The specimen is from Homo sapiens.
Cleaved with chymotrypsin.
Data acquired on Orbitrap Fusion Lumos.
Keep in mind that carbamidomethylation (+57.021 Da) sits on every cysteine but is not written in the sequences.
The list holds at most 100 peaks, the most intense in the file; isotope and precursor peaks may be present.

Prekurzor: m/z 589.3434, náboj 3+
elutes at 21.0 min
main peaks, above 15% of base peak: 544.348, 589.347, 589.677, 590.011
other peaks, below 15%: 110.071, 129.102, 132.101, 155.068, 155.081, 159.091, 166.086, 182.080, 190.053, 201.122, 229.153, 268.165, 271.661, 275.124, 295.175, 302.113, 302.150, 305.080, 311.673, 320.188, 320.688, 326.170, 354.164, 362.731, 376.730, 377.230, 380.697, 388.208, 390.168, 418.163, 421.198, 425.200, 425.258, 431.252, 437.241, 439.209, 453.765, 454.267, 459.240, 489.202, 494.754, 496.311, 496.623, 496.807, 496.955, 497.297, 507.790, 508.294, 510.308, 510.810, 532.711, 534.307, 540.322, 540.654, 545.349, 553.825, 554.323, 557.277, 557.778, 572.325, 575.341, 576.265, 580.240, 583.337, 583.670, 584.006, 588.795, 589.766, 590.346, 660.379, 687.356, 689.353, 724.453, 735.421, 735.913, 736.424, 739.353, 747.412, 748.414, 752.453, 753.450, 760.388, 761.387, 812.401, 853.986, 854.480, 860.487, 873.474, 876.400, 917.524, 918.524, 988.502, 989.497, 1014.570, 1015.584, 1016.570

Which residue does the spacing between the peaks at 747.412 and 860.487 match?
Taking the difference yields 113.075, in agreement with leucine or isoleucine (L/I), residue mass 113.084.

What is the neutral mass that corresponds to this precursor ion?
Subtract 1.00728 from the m/z and multiply the result by 3: 1765.008 Da.

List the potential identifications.
RRASAPLPGLSAPGRLF (99%)

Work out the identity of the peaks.
166.086 y1+, 271.661 b5++, 295.175 y5++, 311.673 b6-NH3++, 320.188 b6++, 320.688 b6++ isotope, 376.730 b7++, 377.230 b7++ isotope, 425.258 b8++, 453.765 b9++, 454.267 b9++ isotope, 507.790 y10++, 508.294 y10++ isotope, 510.308 b10++, 510.810 b10++ isotope, 553.825 b11++, 554.323 b11++ isotope, 572.325 y5-NH3+, 583.337 prec-H2O+++, 583.670 prec-H2O+++ isotope, 584.006 prec-H2O+++ 2nd isotope, 589.347 prec+++, 589.677 prec+++ isotope, 590.011 prec+++ 2nd isotope, 590.346 prec+++ 3rd isotope, 660.379 y6+, 724.453 a7+, 735.421 b7-NH3+, 735.913 b15-NH3++, 736.424 b7-NH3+ isotope, 747.412 y7+, 748.414 y7+ isotope, 752.453 b7+, 753.450 b7+ isotope, 860.487 y8+, 917.524 y9+, 918.524 y9+ isotope, 1014.570 y10+

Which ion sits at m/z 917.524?
m/z 917.524 is identified as y9+, representing the last 9 residues (GLSAPGRLF), charge 1+.

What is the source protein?
Heat shock protein beta-6 (HSPB6, O14558), residues 13 to 29.